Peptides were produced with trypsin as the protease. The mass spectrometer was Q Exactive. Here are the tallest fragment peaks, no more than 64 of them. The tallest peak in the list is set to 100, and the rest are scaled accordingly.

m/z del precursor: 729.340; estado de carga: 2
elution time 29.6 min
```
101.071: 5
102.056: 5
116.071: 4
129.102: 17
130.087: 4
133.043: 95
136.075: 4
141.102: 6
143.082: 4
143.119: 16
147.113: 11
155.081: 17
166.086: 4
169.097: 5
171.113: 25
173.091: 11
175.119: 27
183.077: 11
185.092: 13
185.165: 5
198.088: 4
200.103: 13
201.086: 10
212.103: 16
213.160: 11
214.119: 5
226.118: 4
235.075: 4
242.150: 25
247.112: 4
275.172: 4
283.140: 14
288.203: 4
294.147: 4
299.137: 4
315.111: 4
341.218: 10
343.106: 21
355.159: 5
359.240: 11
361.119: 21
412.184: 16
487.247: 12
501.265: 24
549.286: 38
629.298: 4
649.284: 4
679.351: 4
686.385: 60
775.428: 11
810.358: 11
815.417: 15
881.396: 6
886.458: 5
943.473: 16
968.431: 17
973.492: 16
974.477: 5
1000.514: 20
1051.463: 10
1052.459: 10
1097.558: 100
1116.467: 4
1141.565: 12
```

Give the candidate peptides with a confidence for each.
EAC(cam)PGGAEPTEALR (near certain, 99%)

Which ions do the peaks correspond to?
  175.119 y1
  288.203 y2
  359.240 y3
  686.385 y6
  815.417 y7
  886.458 y8
  943.473 y9
  1000.514 y10
  1097.558 y11
  549.286 y11^2
  629.298 y12^2
  201.086 b2
  361.119 b3
  183.077 b2-18
  343.106 b3-18
  102.056 a1
  173.091 a2
  155.081 int(PG)
  212.103 int(PGG)
  283.140 int(PGGA)
  315.111 int(C(cam)PG)
  355.159 int(GAEP)
  412.184 int(PGGAE)
  133.043 imm(C(cam))

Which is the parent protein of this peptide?
Glutaredoxin domain-containing protein (PANT1444_LOCUS4217, A0A7S0E6T8), residues 206 to 219.

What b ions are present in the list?
b2 and b3.